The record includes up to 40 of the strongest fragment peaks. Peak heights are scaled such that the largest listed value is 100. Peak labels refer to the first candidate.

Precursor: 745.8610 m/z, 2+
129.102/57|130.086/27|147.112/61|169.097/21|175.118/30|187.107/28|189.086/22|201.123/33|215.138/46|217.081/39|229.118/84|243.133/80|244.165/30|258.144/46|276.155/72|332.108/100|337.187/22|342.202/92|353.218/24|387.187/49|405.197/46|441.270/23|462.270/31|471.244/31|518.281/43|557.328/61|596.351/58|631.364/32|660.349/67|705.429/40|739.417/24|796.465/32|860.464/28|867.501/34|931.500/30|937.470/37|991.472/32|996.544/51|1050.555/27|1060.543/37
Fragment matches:
175.118: y1 +R
660.349: y5
860.464: y7 +TV
931.500: y8 +A
1060.543: y9 +E
217.081: b2 +SE
332.108: b3 +D
596.351: y5-64
796.465: y7-64
867.501: y8-64
996.544: y9-64
189.086: a2
Ranking:
1. SEDVEATVPM(+15.99)LQR (very high, 98%)
Formula: C61H103N17O24S; Calculated monoisotopic mass: 1489.7083 Da; Mass error: -0.5 ppm; Intensity explained: 31%; Backbone bonds with an ion: 7 of 12; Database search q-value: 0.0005; Measured neutral mass: 1489.707 Da; Peptide ends: one end was not made by the enzyme

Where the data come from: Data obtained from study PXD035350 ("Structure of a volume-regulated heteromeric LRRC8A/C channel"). Species listed for the study: Homo sapiens and Mus musculus. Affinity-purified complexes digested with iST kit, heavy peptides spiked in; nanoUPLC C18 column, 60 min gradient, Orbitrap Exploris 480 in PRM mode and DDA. Cleaved with trypsin. Which instrument? Orbitrap Exploris 480.